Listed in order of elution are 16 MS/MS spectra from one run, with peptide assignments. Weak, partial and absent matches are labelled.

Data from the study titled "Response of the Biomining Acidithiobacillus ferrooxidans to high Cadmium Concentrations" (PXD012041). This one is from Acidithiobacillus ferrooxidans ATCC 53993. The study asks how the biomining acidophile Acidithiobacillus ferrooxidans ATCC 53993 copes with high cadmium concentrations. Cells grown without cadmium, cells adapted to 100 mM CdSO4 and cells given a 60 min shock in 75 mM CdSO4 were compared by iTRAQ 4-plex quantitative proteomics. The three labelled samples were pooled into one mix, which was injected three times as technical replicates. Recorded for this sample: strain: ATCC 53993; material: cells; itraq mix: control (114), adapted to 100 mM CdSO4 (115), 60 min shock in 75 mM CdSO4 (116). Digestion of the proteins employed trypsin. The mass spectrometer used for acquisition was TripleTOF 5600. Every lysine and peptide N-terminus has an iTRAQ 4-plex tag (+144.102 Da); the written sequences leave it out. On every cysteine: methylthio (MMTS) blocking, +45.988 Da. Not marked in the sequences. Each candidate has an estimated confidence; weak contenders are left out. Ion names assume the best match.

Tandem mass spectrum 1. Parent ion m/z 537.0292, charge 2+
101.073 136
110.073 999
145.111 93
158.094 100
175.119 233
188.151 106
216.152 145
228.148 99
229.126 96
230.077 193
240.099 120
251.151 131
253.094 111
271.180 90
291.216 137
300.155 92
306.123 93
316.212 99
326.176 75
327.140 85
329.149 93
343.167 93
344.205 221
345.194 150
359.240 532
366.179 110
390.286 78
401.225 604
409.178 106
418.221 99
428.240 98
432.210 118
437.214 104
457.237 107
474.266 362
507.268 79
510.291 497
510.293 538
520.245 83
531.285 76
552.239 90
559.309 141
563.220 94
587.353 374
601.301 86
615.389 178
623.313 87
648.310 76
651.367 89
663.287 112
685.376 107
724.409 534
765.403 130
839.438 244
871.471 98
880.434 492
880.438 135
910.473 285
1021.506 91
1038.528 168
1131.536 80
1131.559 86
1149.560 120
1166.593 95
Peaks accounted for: none made
Proposed sequence: unidentified

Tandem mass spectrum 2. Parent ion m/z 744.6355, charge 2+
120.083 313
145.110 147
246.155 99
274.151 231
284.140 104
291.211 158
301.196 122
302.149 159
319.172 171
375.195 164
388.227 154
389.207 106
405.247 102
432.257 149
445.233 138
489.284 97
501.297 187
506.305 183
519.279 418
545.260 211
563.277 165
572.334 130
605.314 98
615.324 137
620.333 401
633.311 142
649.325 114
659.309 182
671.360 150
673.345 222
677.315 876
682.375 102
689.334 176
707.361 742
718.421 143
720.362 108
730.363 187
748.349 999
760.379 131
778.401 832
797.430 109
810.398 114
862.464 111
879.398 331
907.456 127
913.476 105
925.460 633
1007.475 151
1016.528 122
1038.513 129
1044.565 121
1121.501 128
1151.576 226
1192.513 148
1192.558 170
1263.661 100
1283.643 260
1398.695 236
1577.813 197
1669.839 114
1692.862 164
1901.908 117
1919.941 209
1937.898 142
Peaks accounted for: none made
Proposed sequence: unassigned

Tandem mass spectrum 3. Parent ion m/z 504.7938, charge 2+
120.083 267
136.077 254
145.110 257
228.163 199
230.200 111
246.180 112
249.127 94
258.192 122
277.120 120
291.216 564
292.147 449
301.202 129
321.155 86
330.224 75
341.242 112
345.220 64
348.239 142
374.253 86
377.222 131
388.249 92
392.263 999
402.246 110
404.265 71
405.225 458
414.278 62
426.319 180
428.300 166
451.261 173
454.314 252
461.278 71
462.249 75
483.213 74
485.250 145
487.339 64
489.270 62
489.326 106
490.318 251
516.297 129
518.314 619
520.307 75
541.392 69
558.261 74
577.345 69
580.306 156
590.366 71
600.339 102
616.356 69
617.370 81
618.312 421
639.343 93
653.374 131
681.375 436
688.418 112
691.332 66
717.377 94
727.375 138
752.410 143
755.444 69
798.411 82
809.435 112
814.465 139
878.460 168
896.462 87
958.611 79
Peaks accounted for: [(291.216, "y_1"), (348.239, "y_2"), (490.318, "y_4"), (292.147, "b_1"), (405.225, "b_2"), (402.246, "y_3-NH3"), (145.110, "cleaved tag")]
Proposed sequence: M[+15.9949]INAAGK - moderate, 70%

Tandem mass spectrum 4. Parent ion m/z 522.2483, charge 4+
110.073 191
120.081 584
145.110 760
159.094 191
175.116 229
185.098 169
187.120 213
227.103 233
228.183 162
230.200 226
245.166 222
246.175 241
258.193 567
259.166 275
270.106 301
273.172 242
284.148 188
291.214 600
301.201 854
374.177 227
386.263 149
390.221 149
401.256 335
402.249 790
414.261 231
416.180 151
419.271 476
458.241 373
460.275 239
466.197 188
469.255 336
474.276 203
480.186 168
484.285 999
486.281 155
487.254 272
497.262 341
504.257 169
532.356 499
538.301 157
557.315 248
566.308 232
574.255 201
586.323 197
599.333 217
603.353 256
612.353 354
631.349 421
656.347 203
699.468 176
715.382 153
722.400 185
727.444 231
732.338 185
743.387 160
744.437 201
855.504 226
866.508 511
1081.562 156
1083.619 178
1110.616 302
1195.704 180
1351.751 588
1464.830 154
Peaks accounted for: none made
Proposed sequence: unassigned

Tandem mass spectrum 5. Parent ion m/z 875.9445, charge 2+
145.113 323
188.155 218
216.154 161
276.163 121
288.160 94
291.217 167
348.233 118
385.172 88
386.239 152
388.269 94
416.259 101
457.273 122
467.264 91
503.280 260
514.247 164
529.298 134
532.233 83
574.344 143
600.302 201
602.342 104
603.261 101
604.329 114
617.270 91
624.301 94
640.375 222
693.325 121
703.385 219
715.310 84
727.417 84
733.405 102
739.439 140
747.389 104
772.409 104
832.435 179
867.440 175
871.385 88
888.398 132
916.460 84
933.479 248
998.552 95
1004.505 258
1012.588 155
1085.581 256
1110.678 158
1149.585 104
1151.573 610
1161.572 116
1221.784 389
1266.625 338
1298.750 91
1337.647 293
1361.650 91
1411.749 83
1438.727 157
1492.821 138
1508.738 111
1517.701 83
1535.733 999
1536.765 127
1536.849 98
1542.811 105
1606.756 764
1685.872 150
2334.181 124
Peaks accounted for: [(604.329, "y_5"), (703.385, "y_6"), (832.435, "y_7"), (933.479, "y_8"), (1004.505, "y_9"), (1151.573, "y_10"), (1266.625, "y_11"), (1337.647, "y_12"), (1438.727, "y_13"), (1535.733, "y_14"), (600.302, "b_5"), (747.389, "b_6"), (916.460, "y_8-NH3"), (467.264, "b_4-H2O"), (188.155, "a_1"), (867.440, "p-NH3++"), (385.172, "internal PTAD")]
Proposed sequence: APTADFATEVMAQVR - very strong, 98%

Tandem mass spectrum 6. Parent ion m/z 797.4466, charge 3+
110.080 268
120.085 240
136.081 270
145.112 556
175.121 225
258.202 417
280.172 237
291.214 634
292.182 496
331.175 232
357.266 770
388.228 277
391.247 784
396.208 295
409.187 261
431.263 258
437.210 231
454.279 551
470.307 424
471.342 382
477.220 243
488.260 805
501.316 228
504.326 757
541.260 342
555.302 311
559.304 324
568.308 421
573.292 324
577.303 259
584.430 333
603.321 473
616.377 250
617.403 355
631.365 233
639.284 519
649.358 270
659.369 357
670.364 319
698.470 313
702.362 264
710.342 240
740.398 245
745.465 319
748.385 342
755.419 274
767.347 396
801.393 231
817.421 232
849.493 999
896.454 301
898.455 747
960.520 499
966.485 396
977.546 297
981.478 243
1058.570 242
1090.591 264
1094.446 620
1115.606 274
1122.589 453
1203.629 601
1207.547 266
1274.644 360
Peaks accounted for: [(175.121, "y_1"), (488.260, "y_4"), (702.362, "y_6"), (1203.629, "y_11"), (1274.644, "y_12"), (616.377, "b_5"), (1058.570, "y_19-NH3++"), (120.085, "immonium F"), (145.112, "cleaved tag")]
Proposed sequence: LLSSAIKDAGTFPVVDQGQR - moderate, 70%

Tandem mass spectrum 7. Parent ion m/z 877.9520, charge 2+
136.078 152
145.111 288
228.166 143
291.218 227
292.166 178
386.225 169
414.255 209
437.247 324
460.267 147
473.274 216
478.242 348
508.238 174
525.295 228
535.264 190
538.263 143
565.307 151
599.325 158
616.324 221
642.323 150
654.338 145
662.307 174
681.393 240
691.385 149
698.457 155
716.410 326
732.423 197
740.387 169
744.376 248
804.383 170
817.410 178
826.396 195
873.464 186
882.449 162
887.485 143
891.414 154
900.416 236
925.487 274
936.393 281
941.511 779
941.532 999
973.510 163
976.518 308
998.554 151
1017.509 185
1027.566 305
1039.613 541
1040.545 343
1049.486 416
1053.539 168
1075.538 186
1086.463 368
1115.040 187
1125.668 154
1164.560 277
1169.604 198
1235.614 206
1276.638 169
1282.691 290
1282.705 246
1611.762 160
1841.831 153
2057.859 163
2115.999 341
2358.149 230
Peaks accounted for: none made
Proposed sequence: no confident match

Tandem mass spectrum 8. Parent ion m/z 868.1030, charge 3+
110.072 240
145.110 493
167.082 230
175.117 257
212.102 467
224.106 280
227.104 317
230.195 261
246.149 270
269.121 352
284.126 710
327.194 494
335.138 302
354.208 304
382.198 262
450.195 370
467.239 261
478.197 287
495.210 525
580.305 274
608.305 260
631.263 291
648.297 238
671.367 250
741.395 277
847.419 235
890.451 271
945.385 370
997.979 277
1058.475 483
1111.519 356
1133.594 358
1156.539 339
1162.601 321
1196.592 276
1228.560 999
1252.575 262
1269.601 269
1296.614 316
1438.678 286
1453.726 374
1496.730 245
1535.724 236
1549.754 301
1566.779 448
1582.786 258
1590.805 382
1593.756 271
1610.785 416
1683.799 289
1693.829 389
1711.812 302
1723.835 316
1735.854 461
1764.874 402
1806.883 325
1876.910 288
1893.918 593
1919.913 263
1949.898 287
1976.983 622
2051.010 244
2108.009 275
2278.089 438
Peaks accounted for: none made
Proposed sequence: no reliable match

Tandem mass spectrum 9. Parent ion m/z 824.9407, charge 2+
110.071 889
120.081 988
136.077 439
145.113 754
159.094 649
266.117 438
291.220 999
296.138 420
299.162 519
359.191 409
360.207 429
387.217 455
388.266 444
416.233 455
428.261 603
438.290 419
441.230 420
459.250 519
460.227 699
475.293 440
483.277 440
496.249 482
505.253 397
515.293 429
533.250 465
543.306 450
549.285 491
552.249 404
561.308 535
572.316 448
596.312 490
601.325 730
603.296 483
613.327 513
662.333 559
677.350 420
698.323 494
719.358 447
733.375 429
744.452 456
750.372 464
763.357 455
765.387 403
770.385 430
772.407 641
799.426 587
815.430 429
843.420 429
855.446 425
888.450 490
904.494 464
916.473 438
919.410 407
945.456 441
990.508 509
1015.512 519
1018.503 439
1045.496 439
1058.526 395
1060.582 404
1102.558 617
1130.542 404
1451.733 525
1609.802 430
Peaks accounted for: none made
Proposed sequence: unidentified

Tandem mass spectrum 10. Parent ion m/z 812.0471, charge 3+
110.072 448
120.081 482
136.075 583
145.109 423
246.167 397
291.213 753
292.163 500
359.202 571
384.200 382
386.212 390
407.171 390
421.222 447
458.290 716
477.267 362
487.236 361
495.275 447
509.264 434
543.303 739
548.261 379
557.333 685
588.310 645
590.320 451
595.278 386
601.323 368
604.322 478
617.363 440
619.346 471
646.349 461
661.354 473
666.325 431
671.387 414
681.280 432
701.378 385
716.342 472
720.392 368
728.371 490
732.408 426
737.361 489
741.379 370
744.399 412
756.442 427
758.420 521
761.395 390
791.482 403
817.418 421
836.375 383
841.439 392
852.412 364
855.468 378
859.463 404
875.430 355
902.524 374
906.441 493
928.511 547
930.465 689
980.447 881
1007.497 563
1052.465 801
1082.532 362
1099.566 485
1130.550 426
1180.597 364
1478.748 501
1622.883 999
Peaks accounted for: none made
Proposed sequence: none found

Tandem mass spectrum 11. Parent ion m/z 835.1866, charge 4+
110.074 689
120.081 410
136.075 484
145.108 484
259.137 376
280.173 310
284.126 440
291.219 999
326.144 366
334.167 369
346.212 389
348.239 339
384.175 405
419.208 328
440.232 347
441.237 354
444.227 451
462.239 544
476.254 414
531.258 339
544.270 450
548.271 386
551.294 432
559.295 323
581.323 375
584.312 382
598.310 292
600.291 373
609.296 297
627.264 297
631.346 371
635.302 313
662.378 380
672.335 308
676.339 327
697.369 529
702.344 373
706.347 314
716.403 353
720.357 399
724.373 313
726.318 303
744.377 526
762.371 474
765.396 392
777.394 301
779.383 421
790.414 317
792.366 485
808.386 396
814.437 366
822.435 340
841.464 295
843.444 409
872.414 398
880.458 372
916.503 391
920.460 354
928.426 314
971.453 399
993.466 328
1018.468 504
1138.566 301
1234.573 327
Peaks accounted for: none made
Proposed sequence: no confident match

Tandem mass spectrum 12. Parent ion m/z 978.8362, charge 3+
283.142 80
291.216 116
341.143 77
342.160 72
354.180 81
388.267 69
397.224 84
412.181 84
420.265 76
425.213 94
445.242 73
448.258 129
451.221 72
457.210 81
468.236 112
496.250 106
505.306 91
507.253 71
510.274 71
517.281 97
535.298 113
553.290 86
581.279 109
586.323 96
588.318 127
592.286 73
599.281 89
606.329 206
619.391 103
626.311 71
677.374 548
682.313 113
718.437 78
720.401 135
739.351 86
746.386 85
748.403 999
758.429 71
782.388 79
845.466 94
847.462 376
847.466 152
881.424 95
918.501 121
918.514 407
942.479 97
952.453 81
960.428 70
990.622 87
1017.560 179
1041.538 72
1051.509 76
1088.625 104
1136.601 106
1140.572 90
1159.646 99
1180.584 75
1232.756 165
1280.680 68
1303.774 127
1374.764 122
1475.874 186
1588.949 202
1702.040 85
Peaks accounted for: none made
Proposed sequence: no confident match

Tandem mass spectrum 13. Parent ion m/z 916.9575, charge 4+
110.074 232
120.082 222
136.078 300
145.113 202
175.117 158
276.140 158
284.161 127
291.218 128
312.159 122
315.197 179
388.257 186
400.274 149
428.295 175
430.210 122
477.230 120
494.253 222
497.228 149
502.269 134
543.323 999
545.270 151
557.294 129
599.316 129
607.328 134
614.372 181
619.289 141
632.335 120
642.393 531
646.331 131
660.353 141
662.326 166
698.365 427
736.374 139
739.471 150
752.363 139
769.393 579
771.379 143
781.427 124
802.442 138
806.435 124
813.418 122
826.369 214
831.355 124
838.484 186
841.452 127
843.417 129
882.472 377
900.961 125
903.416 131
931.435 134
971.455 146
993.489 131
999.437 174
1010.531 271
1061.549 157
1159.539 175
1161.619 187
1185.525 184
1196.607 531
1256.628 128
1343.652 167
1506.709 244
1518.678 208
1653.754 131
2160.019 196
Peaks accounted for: none made
Proposed sequence: unidentified

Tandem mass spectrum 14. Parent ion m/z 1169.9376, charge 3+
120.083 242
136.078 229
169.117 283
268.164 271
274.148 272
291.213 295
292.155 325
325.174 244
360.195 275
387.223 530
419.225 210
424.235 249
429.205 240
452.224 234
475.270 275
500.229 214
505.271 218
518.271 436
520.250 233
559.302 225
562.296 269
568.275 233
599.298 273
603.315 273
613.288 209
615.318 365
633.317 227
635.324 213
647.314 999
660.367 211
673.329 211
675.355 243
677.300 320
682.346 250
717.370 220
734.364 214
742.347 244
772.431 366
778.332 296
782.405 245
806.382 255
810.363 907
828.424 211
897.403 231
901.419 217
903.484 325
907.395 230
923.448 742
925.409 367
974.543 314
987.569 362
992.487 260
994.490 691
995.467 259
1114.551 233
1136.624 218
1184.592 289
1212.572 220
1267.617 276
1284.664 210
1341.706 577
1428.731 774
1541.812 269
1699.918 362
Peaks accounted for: none made
Proposed sequence: no confident match

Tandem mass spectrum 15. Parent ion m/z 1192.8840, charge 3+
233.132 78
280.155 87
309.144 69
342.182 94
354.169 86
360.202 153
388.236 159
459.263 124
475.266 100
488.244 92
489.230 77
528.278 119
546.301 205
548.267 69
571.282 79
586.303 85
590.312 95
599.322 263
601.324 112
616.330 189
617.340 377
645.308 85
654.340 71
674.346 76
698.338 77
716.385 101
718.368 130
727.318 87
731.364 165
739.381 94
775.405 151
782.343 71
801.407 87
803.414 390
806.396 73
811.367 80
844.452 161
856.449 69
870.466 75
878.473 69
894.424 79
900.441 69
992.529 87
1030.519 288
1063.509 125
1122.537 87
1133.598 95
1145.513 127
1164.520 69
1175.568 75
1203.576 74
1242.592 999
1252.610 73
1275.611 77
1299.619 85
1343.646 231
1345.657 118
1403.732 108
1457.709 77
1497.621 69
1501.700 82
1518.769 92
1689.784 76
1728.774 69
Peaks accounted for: none made
Proposed sequence: unknown

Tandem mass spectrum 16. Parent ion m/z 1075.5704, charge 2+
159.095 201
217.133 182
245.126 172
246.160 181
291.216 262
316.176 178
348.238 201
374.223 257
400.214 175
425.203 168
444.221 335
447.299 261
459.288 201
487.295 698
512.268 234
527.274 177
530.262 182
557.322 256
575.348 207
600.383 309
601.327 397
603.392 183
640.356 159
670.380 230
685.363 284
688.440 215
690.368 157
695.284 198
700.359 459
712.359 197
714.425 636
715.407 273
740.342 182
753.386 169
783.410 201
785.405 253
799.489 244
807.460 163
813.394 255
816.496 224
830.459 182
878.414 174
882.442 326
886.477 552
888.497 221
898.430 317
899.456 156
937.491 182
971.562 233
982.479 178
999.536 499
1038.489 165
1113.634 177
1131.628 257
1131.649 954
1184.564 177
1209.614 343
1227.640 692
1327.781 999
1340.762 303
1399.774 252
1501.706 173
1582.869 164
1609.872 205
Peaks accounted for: none made
Proposed sequence: unknown